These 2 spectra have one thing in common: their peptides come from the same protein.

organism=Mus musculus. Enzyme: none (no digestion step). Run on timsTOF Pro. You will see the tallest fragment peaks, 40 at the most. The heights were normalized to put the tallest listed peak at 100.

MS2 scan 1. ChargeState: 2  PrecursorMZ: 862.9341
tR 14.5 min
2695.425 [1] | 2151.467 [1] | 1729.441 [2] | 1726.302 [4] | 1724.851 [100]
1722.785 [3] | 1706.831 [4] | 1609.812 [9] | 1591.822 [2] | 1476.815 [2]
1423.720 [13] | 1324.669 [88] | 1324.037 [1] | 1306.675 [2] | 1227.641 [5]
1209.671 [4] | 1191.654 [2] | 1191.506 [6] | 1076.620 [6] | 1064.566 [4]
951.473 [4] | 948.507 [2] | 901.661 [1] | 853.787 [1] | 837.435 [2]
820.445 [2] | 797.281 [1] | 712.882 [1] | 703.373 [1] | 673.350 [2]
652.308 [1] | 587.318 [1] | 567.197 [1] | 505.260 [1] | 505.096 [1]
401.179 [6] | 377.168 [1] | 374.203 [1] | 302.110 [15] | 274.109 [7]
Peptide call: DWVPYINGKFKKDD (almost certain, 99%)
Peak annotations: 302.11: b2, 374.20: int(PYI), 377.17: y3, 401.18: b3, 505.26: y4, 703.37: y12-18(2+), 837.44: y7, 951.47: y8, 1064.57: y9, 1227.64: y10, 1306.68: y11-18, 1324.67: y11, 1423.72: y12, 1476.82: b12, 1591.82: b13, 1609.81: y13, 1724.85: parent

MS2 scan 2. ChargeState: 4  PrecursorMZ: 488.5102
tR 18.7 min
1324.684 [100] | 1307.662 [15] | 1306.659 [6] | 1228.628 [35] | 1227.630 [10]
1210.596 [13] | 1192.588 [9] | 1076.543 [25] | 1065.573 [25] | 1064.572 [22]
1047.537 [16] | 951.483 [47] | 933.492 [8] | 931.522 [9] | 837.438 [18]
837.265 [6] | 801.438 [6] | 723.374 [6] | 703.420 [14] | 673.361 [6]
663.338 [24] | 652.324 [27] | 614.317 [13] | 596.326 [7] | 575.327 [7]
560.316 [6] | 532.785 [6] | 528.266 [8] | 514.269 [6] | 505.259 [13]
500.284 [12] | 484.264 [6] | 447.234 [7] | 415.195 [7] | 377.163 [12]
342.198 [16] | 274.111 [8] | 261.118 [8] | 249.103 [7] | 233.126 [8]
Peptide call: ILDWVPYINGKFKKDD (almost certain, 99%)
Peak annotations: 342.20: b3, 377.16: y3, 415.20: int(LDW), 447.23: int(NGKF), 505.26: y4, 532.79: y9(2+), 614.32: y10(2+), 652.32: y5, 673.36: int(PYINGK), 837.44: y7, 951.48: y8, 1047.54: y9-17, 1064.57: y9, 1065.57: y9 iso1, 1210.60: y10-17, 1227.63: y10, 1306.66: y11-18, 1307.66: y11-17, 1324.68: y11

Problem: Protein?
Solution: Cytochrome b-c1 complex subunit 10 (Uqcr11, Q9CPX8).

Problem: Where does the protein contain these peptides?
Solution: ILDWVPYINGKFKKDD (41-56), DWVPYINGKFKKDD (43-56).

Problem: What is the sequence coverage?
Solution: The sequence coverage is 16 of 56 residues, equal to 29%.